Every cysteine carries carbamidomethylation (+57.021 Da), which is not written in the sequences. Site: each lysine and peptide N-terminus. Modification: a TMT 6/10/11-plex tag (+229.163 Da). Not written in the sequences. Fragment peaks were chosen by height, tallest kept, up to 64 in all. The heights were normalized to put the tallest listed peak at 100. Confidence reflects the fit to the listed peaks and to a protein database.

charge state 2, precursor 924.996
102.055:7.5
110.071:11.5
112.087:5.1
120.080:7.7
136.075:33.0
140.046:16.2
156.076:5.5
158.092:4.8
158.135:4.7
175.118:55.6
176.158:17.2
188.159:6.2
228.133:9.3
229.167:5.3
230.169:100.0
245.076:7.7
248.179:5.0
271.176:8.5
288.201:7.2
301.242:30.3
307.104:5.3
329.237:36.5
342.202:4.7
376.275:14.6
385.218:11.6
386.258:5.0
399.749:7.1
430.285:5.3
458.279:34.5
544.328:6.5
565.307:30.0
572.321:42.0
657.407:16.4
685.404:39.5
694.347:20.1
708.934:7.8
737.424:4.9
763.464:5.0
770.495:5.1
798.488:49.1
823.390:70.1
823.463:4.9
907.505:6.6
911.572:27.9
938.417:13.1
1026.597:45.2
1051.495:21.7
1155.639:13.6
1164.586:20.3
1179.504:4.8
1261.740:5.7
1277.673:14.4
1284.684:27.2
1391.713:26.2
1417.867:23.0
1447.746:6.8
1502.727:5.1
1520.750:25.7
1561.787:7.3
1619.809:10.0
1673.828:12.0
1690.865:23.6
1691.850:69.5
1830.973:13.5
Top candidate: VENLLLDEEYNIR, 99%
Modifications: only the fixed ones; Monoisotopic mass: 1847.9832 Da; Matched intensity: 74%; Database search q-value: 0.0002; Organism: Nematostella vectensis; Stretches of unproven order: none
What each peak is:
102.055:7.5 [immonium E]
110.071:11.5 [?]
112.087:5.1 [immonium R-NH3]
120.080:7.7 [?]
136.075:33.0 [immonium Y]
140.046:16.2 [?]
156.076:5.5 [?]
158.092:4.8 [y1-NH3]
158.135:4.7 [?]
175.118:55.6 [y1]
176.158:17.2 [?]
188.159:6.2 [?]
228.133:9.3 [internal-NL]
229.167:5.3 [?]
230.169:100.0 [cleaved tag]
245.076:7.7 [internal-DE]
248.179:5.0 [?]
271.176:8.5 [y2-NH3]
288.201:7.2 [y2]
301.242:30.3 [a1]
307.104:5.3 [?]
329.237:36.5 [b1]
342.202:4.7 [internal-LLD]
376.275:14.6 [?]
385.218:11.6 [y3-NH3]
386.258:5.0 [?]
399.749:7.1 [?]
430.285:5.3 [a2]
458.279:34.5 [b2]
544.328:6.5 [a3]
565.307:30.0 [y4]
572.321:42.0 [b3]
657.407:16.4 [a4]
685.404:39.5 [b4]
694.347:20.1 [y5]
708.934:7.8 [?]
737.424:4.9 [?]
763.464:5.0 [?]
770.495:5.1 [a5]
798.488:49.1 [b5]
823.390:70.1 [y6]
823.463:4.9 [?]
907.505:6.6 [?]
911.572:27.9 [b6]
938.417:13.1 [y7]
1026.597:45.2 [b7]
1051.495:21.7 [y8]
1155.639:13.6 [b8]
1164.586:20.3 [y9]
1179.504:4.8 [?]
1261.740:5.7 [?]
1277.673:14.4 [y10]
1284.684:27.2 [b9]
1391.713:26.2 [y11]
1417.867:23.0 [?]
1447.746:6.8 [b10]
1502.727:5.1 [?]
1520.750:25.7 [y12]
1561.787:7.3 [b11]
1619.809:10.0 [?]
1673.828:12.0 [?]
1690.865:23.6 [?]
1691.850:69.5 [?]
1830.973:13.5 [?]

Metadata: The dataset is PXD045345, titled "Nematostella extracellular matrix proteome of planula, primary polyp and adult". The biological source of the sample is Nematostella vectensis. Conditions of this sample: material: decellularized mesoglea (extracellular matrix). Protease used: trypsin. Data acquired on Q Exactive.